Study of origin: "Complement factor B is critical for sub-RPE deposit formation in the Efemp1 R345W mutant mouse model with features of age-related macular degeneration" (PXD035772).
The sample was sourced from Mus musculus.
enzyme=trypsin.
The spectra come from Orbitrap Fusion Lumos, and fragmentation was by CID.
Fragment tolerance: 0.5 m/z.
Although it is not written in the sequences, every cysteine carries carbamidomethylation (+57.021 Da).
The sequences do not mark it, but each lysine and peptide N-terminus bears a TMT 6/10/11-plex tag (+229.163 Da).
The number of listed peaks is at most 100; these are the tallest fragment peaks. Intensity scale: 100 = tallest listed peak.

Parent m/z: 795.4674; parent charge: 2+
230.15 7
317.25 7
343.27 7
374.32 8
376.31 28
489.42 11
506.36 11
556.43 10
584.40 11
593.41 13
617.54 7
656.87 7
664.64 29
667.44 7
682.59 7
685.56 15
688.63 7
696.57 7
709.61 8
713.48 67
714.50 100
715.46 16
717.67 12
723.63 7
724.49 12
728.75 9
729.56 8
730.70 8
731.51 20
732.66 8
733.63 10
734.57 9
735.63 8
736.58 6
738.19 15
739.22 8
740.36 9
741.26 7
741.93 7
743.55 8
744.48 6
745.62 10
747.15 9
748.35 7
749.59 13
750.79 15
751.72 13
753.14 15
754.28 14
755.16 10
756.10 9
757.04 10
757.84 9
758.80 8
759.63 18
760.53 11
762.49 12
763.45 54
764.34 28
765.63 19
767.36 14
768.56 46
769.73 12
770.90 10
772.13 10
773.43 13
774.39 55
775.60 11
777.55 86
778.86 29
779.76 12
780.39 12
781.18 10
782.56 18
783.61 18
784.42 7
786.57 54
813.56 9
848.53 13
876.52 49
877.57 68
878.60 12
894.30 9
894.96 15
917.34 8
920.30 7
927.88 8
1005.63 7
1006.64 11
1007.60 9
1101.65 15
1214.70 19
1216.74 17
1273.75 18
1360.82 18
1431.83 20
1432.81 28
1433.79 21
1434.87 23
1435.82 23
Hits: {"SGPLEYPQLK": 0.99}
Modifications: only the fixed ones; Share of listed intensity explained: 33%; Cleavages seen: 8 of 9; Source protein: H-2 class II histocompatibility antigen gamma chain (Cd74, P04441); Residues: 132-141; Organism: Mus musculus; Order taken from the database: P3-L4
What each peak is:
- 376.31: y(1)
- 489.42: y(2)
- 617.54: y(3)
- 714.50: y(4)
- 877.57: y(5)
- 1006.64: y(6)
- 1216.74: y(8)
- 1273.75: y(9)
- 317.25: b(1)
- 374.32: b(2)
- 584.40: b(4)
- 713.48: b(5)
- 876.52: b(6)
- 1101.65: b(8)
- 1214.70: b(9)
- 696.57: y(4)-H2O
- 556.43: a(4)
- 848.53: a(6)
- 786.57: precursor-H2O^2
- 715.46: y(4) M+1
- 878.60: y(5) M+1
- 1007.60: y(6) M+1